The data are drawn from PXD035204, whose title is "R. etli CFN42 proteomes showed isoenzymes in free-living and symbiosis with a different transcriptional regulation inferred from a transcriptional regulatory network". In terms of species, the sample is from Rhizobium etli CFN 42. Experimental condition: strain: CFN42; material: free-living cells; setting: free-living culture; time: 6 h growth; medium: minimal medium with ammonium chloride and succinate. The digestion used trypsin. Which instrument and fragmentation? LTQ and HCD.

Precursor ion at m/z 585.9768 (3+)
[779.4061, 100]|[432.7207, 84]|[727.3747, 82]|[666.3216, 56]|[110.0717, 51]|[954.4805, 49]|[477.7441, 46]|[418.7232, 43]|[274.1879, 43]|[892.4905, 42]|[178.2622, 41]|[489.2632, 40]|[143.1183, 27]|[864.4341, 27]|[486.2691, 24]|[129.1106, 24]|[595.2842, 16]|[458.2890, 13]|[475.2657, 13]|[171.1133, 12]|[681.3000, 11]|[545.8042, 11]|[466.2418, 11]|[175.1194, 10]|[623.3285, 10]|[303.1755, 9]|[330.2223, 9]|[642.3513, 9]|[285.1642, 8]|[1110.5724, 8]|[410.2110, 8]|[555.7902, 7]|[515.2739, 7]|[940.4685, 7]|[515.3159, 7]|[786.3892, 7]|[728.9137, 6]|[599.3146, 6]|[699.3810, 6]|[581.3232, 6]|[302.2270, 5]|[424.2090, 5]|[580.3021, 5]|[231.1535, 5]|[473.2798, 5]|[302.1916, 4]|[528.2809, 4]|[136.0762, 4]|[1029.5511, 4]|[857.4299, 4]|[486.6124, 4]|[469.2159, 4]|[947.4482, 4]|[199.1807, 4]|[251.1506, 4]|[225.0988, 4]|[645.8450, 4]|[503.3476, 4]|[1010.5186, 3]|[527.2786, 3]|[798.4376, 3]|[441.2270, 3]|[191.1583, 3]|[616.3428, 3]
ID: LREEAQHLLAEYQR (prob. 99%)
Mods: none; Bonds covered: 10 of 13; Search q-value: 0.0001; Source protein: ATP synthase subunit b 1 (atpF1, Q2KBV8); Residues: 52-65
Fragment matches: Imm-H (110.0717); Imm-Y (136.0762); y1+ (175.1194); int HL (251.1506); y2+ (303.1755); b7-NH3++ (424.2090); b7++ (432.7207); y3+ (466.2418); b8++ (489.2632); y8++ (515.2739); b4+ (528.2809); b9++ (545.8042); prec-NH3+++ (580.3021); b10++ (581.3232); y4+ (595.2842); b5+ (599.3146); b11++ (645.8450); y5+ (666.3216); a6+ (699.3810); b6+ (727.3747); y6+ (779.4061); b7+ (864.4341); y7+ (892.4905); y8+ (1029.5511)